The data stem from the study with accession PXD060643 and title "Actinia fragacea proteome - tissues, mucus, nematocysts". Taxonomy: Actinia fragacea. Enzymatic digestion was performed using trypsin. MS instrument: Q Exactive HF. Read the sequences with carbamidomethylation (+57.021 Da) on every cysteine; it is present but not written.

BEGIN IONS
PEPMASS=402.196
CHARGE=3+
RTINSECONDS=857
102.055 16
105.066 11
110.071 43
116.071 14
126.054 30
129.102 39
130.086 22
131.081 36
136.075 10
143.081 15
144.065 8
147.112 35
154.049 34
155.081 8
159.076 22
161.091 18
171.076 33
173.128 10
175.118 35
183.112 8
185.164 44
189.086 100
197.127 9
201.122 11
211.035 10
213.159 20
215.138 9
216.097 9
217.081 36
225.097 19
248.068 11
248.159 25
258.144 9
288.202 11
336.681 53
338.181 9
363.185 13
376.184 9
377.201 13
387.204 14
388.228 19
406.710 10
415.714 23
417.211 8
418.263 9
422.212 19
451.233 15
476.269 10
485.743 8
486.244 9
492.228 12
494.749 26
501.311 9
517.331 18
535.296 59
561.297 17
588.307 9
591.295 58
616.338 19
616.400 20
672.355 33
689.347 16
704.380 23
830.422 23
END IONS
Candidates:
#1 SESAGTHFNVR (prob. 0.99)
Modified residues: none
Molecular formula: C50H77N17O18
Theoretical neutral mass: 1203.5632 Da
Share of listed intensity explained: 39%
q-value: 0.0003
Protein match: N-acetylgalactosamine kinase-like (LOC116295842, A0A6P8HWA6)
Neutral mass: 1203.566 Da
Residues whose order the peaks leave open: S1-E2, N9-V10
Ion assignments:
| m/z | ion |
|---|---|
| 175.118 | y1 |
| 388.228 | y3 |
| 535.296 | y4 |
| 672.355 | y5 |
| 336.681 | y5++ |
| 387.204 | y6++ |
| 830.422 | y7 |
| 415.714 | y7++ |
| 451.233 | y8++ |
| 494.749 | y9++ |
| 217.081 | b2 |
| 406.710 | y7-H2O++ |
| 485.743 | y9-H2O++ |
| 189.086 | a2 |
| 216.097 | SAG internal |
| 102.055 | imm(E) |
| 110.071 | imm(H) |
| 486.244 | y9-H2O++ isotope |